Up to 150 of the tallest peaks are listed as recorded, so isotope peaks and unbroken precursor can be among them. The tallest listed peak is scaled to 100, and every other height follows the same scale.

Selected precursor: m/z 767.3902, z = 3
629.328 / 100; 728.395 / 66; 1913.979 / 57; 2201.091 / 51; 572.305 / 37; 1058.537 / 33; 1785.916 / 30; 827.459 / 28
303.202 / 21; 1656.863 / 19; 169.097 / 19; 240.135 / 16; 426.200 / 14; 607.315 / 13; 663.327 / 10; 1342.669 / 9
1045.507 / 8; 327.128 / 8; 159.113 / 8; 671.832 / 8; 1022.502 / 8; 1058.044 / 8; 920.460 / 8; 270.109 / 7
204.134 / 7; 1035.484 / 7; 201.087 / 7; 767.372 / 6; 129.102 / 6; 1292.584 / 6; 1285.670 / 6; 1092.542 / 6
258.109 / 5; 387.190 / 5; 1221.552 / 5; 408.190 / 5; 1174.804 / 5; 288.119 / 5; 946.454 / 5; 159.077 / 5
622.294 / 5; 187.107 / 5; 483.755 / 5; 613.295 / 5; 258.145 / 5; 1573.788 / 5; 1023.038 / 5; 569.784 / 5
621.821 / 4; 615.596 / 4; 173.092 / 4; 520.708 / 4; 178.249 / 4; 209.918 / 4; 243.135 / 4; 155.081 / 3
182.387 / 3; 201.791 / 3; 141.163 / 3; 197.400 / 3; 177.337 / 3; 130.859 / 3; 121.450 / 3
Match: VSAEQESTRGPVTMVVGPGDVGK
Certainty: high, 99%
PTMs: none; Formula: C96H162N28O35S; Mass error: +0.4 ppm; Bonds covered: 14 of 22; Protein: Protein CLP1 homolog (LOC113504921, A0A7E5WR60); Order taken from the database: S7-G10, P11-T13, P18-D20, G22-K23
Ion assignments: 204.134 is y2, 303.202 is y3, 572.305 is y6, 629.328 is y7, 728.395 is y8, 827.459 is y9, 1656.863 is y17, 1785.916 is y18, 1913.979 is y19, 2201.091 is y22, 187.107 is b2, 258.145 is b3, 387.190 is b4, 1045.507 is b10, 1342.669 is b13, 671.832 is b13 2+, 129.102 is y1-H2O, 1092.542 is y22-NH3 2+, 169.097 is b2-H2O, 240.135 is b3-H2O, 663.327 is b13-NH3 2+, 159.113 is a2, 155.081 is int. GP, 159.077 is int. SA, 173.092 is int. AE-CO, 201.087 is int. AE, 258.109 is int. EQ, 270.109 is int. PGD, 288.119 is int. SAE, 327.128 is int. GPGD, 426.200 is int. PGDVG

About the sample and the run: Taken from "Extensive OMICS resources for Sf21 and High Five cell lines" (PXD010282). Species listed for the study: Spodoptera frugiperda and Trichoplusia ni. The sample: strain: High Five; material: cells; extract: tryptic peptides, high pH reversed-phase prefractionated; method: MaxQuant Andromeda peak list, HCD FTMS. Protein cleavage by trypsin. Where isotope peaks gave a fragment's charge, it was converted to its singly charged m/z.